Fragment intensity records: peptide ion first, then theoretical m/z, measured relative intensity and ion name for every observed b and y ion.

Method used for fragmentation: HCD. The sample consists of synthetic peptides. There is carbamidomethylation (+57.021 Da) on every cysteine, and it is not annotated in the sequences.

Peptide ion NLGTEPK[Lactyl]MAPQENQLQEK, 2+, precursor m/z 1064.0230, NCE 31
- 147.113|6 "y1+"
- 228.134|33 "b2+"
- 276.155|12 "y2+"
- 285.156|11 "b3+"
- 386.203|22 "b4+"
- 404.214|12 "y3+"
- 515.246|15 "b5+"
- 517.298|5 "y4+"
- 557.280|1 "y9++"
- 612.299|1 "b6+"
- 758.377|2 "y12++"
- 759.400|14 "y6+"
- 805.878|1 "b14++"
- 806.904|76 "y13++"
- 812.415|13 "b7+"
- 888.442|7 "y7+"
- 926.449|7 "b16++"
- 1014.492|8 "b9+"
- 1016.501|3 "y8+"
- 1113.553|100 "y9+"
- 1184.591|39 "y10+"
- 1315.631|31 "y11+"
- 1482.689|1 "b13+"
- 1515.747|3 "y12+"
- 1612.800|57 "y13+"
- 1723.832|2 "b15+"
- 1741.843|6 "y14+"
- 1842.890|1 "y15+"

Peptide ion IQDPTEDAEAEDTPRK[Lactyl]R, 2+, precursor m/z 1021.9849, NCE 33
- 175.119|6 "y1+"
- 357.177|30 "b3+"
- 680.329|11 "y11++"
- 684.320|7 "b6+"
- 843.900|14 "y14++"
- 1359.650|100 "y11+"
- 1488.693|4 "y12+"
- 1589.740|6 "y13+"
- 1686.793|18 "y14+"

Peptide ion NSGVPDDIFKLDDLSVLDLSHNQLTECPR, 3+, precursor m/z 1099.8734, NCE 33
- 175.119|37 "y1+"
- 202.082|100 "b2+"
- 259.104|100 "b3+"
- 272.172|16 "y2+"
- 358.172|15 "b4+"
- 432.202|22 "y3+"
- 455.225|7 "b5+"
- 561.245|9 "y4+"
- 577.772|9 "y9++"
- 621.288|9 "y10++"
- 662.293|15 "y5+"
- 775.377|12 "y6+"
- 903.435|17 "y7+"
- 998.991|11 "y17++"
- 1017.478|56 "y8+"
- 1056.505|8 "y18++"
- 1177.094|12 "y20++"
- 1241.569|37 "y10+"
- 1250.629|15 "y21++"
- 1301.637|8 "b12+"
- 1354.653|31 "y11+"
- 1469.680|23 "y12+"
- 1470.724|50 "y25++"
- 1582.764|22 "y13+"
- 1681.833|8 "y14+"

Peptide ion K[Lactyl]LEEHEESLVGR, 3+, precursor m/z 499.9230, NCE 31
- 166.108|2 "y3++"
- 175.119|100 "y1+"
- 232.140|34 "y2+"
- 266.166|5 "y5++"
- 314.207|32 "b2+"
- 330.687|3 "y6++"
- 331.209|52 "y3+"
- 355.179|30 "b5++"
- 395.209|10 "y7++"
- 419.701|34 "b6++"
- 444.293|27 "y4+"
- 463.738|76 "y8++"
- 484.222|20 "b7++"
- 527.738|9 "b8++"
- 528.259|35 "y9++"
- 531.325|69 "y5+"
- 572.293|11 "b4+"
- 584.280|70 "b9++"
- 592.781|87 "y10++"
- 649.323|92 "y11++"
- 660.367|57 "y6+"
- 709.352|11 "b5+"
- 789.410|76 "y7+"
- 838.394|7 "b6+"
- 926.469|2 "y8+"
- 967.437|3 "b7+"
- 1054.469|5 "b8+"
- 1055.512|14 "y9+"
- 1167.553|2 "b9+"

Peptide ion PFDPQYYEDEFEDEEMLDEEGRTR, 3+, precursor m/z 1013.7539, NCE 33
- 175.119|26 "y1+"
- 245.128|24 "b2+"
- 245.148|8 "y4++"
- 276.167|5 "y2+"
- 360.155|92 "b3+"
- 374.191|14 "y6++"
- 457.208|20 "b4+"
- 489.289|18 "y4+"
- 553.767|4 "y9++"
- 585.267|9 "b5+"
- 618.332|9 "y5+"
- 682.809|42 "y11++"
- 740.323|11 "y12++"
- 747.374|33 "y6+"
- 804.844|10 "y13++"
- 862.401|10 "y7+"
- 878.378|22 "y14++"
- 942.899|57 "y15++"
- 975.485|4 "y8+"
- 1000.413|25 "y16++"
- 1064.934|24 "y17++"
- 1106.526|7 "y9+"
- 1146.466|62 "y18++"
- 1227.998|73 "y19++"
- 1284.505|7 "b10+"
- 1292.027|9 "y20++"
- 1340.553|100 "y21++"
- 1364.611|15 "y11+"
- 1398.067|11 "y22++"

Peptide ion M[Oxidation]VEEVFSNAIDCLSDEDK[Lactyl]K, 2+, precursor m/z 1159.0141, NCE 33
- 147.113|60 "y1+"
- 247.111|95 "b2+"
- 347.229|84 "y2+"
- 376.154|100 "b3+"
- 505.196|69 "b4+"
- 604.265|55 "b5+"
- 793.357|39 "y6+"

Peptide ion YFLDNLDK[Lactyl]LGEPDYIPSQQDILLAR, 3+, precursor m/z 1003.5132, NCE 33
- 175.119|5 "y1+"
- 246.156|4 "y2+"
- 311.139|4 "b2+"
- 359.240|3 "y3+"
- 424.223|1 "b3+"
- 472.324|5 "y4+"
- 539.250|1 "b4+"
- 541.264|1 "b8++"
- 570.822|15 "y10++"
- 585.408|9 "y5+"
- 627.364|2 "y11++"
- 653.293|1 "b5+"
- 700.435|6 "y6+"
- 739.364|1 "b12++"
- 766.377|3 "b6+"
- 828.494|7 "y7+"
- 881.404|2 "b7+"
- 956.552|4 "y8+"
- 1043.584|10 "y9+"
- 1081.520|4 "b8+"
- 1140.637|100 "y10+"
- 1194.604|4 "b9+"
- 1251.626|1 "b10+"
- 1253.721|4 "y11+"
- 1380.668|4 "b11+"
- 1416.785|2 "y12+"
- 1531.812|1 "y13+"
- 1628.864|2 "y14+"
- 1755.811|1 "b14+"

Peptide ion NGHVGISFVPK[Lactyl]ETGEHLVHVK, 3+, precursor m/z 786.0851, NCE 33
- 147.113|19 "y1+"
- 246.181|15 "y2+"
- 309.131|74 "b3+"
- 366.729|3 "y6++"
- 383.240|21 "y3+"
- 408.199|33 "b4+"
- 465.220|18 "b5+"
- 482.309|11 "y4+"
- 510.285|6 "y9++"
- 578.305|28 "b6+"
- 595.393|7 "y5+"
- 665.337|17 "b7+"
- 674.865|7 "y11++"
- 723.391|88 "y12++"
- 732.452|8 "y6+"
- 772.925|4 "y13++"
- 812.405|33 "b8+"
- 861.494|4 "y7+"
- 881.431|3 "b16++"
- 889.975|6 "y15++"
- 911.473|41 "b9+"
- 918.516|15 "y8+"
- 975.028|6 "y17++"
- 987.508|6 "b18++"
- 1019.563|24 "y9+"
- 1148.606|26 "y10+"
- 1348.722|9 "y11+"
- 1445.775|100 "y12+"
- 1544.843|4 "y13+"